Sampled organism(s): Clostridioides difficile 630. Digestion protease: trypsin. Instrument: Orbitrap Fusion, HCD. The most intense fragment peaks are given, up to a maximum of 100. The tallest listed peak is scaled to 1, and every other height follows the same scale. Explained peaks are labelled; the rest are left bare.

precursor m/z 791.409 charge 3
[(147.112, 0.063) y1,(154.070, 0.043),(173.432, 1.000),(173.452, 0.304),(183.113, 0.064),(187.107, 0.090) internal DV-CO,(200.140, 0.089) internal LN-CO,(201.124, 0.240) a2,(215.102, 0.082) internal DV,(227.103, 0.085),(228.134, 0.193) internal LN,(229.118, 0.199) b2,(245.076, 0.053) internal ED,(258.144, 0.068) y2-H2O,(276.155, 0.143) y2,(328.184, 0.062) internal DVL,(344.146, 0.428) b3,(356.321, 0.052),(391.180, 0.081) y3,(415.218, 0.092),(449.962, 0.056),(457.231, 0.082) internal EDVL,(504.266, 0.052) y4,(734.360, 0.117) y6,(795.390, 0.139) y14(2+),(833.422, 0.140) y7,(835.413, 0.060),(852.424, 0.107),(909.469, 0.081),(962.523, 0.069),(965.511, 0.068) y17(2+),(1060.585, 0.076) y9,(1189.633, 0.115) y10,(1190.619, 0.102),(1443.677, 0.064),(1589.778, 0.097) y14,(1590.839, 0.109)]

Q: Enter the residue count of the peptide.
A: Number of residues: 21.

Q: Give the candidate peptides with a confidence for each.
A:
1. VEDVLNIGDEVEVKVTEIDEK (0.99)

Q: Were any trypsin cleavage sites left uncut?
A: The sequence shows 1: after K14.

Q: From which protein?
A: Polyribonucleotide nucleotidyltransferase (pnp, Q18BI4), residues 664 to 684.